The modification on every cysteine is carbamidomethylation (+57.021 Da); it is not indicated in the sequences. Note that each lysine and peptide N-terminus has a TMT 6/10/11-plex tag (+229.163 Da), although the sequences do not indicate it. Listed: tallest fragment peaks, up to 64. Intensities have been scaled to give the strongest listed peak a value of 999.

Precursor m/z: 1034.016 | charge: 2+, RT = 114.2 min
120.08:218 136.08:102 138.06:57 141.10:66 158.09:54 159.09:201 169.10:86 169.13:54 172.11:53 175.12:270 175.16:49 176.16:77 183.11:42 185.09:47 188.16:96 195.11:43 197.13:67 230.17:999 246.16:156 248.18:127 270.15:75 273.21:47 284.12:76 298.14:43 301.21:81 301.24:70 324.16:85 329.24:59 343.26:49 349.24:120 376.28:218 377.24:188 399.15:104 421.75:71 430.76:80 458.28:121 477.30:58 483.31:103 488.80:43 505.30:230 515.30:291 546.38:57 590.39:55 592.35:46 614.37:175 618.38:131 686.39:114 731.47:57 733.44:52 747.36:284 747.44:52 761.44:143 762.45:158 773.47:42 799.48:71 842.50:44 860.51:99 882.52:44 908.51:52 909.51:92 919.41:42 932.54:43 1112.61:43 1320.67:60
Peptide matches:
  FQILNSSEGDWWEAR: very high, 99%
PTMs: only the fixed ones
Calculated mass: 2066.0060 Da
Cleavages seen: 9 of 14
Precursor neutral mass: 2066.017 Da
Fragment ions: 120.08 imm F | 158.09 y1-NH3 | 159.09 imm W | 175.12 y1 | 230.17 tag ion | 246.16 y2 | 349.24 a1 | 377.24 b1 | 477.30 a2 | 505.30 b2 | 590.39 a3 | 618.38 b3 | 731.47 b4 | 747.36 y5 | 919.41 y7 | 932.54 b6 | 1320.67 b10

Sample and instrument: The sample originates from Mus musculus. Conditions of this sample: material: spinal cord, Triton X-100 insoluble fraction; extract: 0.5% Triton X-100 insoluble fraction. Proteolysis was carried out with trypsin. These spectra were measured on Orbitrap Fusion Lumos.